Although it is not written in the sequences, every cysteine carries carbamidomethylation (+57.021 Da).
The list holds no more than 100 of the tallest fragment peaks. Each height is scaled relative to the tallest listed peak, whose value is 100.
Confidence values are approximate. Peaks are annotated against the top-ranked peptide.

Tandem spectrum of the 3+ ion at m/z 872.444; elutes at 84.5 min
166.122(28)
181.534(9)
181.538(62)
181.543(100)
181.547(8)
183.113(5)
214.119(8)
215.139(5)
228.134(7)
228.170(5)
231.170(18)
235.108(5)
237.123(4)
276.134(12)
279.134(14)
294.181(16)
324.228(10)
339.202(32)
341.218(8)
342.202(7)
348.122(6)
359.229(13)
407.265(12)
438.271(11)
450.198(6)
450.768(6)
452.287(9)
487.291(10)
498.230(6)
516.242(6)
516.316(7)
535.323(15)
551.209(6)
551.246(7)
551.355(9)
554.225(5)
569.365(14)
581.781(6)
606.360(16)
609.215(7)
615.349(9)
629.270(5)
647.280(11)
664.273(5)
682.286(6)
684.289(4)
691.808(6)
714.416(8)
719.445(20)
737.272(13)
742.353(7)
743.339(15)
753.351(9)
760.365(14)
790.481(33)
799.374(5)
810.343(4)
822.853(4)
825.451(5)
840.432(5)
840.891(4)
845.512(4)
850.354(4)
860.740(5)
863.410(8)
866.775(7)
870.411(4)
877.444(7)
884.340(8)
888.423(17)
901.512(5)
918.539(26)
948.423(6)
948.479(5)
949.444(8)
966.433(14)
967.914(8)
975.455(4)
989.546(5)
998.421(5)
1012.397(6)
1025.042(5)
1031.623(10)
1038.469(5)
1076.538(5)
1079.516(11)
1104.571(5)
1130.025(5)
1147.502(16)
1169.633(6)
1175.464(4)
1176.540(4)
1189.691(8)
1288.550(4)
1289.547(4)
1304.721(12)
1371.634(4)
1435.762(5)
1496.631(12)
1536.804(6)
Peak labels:
294.181  y2
348.122  internal TMD
407.265  y3
450.198  b4
516.316  y9^2+
535.323  y4
551.246  b5
606.360  y5
664.273  b6-H2O
682.286  b6
719.445  y6
790.481  y7
810.343  b7
825.451  y15^2+
866.775  precursor-NH3^3+
901.512  y8-NH3
918.539  y8
948.423  b9-H2O
966.433  b9
1031.623  y9
1079.516  b10
1189.691  y11
1304.721  y12
1435.762  y13
1536.804  y14
Ranked matches: {"SSFQTMQGVITMDGTLQALAQIFK": 0.99}
PTMs: none
Formula: C115H187N29O36S2
Matched intensity: 27%
Bond coverage: 17 of 23
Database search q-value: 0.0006
Protein: Tubulin-specific chaperone D (TBCD, Q9BTW9)
Species: Homo sapiens
Observed mass: 2614.310 Da

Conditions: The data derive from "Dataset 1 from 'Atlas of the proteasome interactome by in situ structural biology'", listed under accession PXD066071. Sample from Homo sapiens. The sample: treatment: in situ SDA crosslinking with UV; fraction: SEC fraction 5. The proteins had been digested by trypsin. These spectra were measured on Orbitrap Eclipse.